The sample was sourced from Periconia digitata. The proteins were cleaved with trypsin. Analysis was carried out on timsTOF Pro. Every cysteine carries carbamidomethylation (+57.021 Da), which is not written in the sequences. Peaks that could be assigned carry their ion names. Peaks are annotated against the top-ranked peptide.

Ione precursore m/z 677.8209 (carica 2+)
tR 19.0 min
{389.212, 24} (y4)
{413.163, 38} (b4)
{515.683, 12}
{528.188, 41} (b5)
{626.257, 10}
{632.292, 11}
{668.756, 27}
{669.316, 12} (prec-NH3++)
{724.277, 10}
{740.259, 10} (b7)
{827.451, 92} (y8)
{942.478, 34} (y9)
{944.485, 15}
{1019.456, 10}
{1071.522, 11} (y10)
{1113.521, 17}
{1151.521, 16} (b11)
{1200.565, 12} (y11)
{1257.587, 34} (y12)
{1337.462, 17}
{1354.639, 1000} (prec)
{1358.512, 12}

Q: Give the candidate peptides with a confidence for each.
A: PGEEDPDLINAGK
Probability correct: 0.99